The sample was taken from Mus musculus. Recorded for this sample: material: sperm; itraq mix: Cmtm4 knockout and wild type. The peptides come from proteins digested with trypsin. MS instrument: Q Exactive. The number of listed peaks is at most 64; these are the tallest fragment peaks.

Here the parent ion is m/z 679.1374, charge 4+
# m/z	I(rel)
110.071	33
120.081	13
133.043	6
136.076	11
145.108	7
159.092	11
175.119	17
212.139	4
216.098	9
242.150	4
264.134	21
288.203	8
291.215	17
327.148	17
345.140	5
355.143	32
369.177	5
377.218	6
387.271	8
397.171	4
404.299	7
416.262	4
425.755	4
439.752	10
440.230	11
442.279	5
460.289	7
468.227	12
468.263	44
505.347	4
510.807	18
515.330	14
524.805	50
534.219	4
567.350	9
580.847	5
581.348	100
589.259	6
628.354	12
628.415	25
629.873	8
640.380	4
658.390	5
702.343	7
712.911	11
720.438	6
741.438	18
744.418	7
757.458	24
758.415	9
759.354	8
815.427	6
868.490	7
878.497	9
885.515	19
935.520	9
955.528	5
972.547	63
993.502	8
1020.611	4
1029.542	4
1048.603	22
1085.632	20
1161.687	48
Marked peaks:
  175.119 y1 +R
  288.203 y2 +L
  387.271 y3 +V
  515.330 y4 +Q
  628.415 y5 +L
  757.458 y6 +E
  885.515 y7 +Q
  972.547 y8 +S
  1085.632 y9 +I
  628.354 b4
  741.438 b5 +I
  878.497 b6 +H
  439.752 b6++
  935.520 b7 +G
  468.263 b7++
  1048.603 b8 +L
  524.805 b8++
  1161.687 b9 +L
  581.348 b9++
  629.873 b10++ +P
  758.415 b12++ +PC(+57.02)
  868.490 y7-NH3
  955.528 y8-NH3
  1020.611 a8
  216.098 internal SQ
  242.150 internal QL
  345.140 internal SQE
  355.143 internal PPC(+57.02)
  468.227 internal LPPC(+57.02)
  110.071 immonium H
  133.043 immonium C(cam)
  145.108 whole tag
Possible sequences:
  (+144.10)-QQLNIHGLLPPC(+57.02)IISQELQVLR [99%]
Modifications: an iTRAQ 4-plex tag on the N-terminus and carbamidomethylation on C12
Calculated mass: 2712.5231 Da
Explained intensity: 72%
Bonds covered: 17 of 21
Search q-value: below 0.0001
Protein: NADP-dependent malic enzyme (Me1, P06801)